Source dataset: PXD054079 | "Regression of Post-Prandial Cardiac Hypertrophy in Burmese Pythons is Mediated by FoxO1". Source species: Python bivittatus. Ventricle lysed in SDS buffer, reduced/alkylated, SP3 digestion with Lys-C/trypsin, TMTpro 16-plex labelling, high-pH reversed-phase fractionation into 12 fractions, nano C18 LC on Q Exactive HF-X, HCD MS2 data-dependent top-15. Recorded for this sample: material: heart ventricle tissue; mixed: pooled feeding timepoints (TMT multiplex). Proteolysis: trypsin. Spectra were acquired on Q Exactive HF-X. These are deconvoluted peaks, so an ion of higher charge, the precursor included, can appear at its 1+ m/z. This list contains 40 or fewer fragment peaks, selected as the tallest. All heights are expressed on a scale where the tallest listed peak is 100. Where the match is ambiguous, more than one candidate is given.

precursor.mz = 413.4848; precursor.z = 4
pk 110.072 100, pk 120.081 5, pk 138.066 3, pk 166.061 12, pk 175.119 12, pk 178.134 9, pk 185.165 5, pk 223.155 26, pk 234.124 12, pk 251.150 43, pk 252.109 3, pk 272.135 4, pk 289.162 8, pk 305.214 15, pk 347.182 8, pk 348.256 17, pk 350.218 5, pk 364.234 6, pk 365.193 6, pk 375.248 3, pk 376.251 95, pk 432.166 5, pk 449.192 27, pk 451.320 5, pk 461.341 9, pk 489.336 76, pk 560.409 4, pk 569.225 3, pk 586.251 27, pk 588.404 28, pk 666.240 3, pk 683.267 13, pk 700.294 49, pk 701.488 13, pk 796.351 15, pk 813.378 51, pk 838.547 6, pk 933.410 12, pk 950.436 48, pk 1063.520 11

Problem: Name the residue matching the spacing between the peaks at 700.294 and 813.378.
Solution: The difference is 113.084, which corresponds to leucine or isoleucine (L/I), residue mass 113.084.

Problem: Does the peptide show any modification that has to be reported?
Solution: Modified: yes (a TMTpro tag on the N-terminus and carbamidomethylation on C9).

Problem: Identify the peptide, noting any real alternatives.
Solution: [TMTpro]-ALVLHLNHC[Carbamidomethyl]NR
Confidence in the match: 99%
Lower-ranked matches: none close

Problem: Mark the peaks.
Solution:
immonium H 110.072
y1 175.119
int LH-CO 223.155
int LH 251.150
int NH 252.109
y2-NH3 272.135
y2 289.162
intact tag 305.214
a1 348.256
int VLH 350.218
int LHL 364.234
int HLN 365.193
b1 376.251
y3-NH3 432.166
y3 449.192
a2 461.341
b2 489.336
a3 560.409
y4-NH3 569.225
y4 586.251
b3 588.404
y5-NH3 683.267
y5 700.294
b4 701.488
y6-NH3 796.351
y6 813.378
b5 838.547
y7-NH3 933.410
y7 950.436
y8 1063.520

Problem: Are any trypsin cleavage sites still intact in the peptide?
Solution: Zero missed sites.

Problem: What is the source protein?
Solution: Rho family-interacting cell polarization regulator 1 (RIPOR1, A0A9F2RB80), residues 680 to 690.

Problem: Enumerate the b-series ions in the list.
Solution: b1, b2, b3, b4 and b5.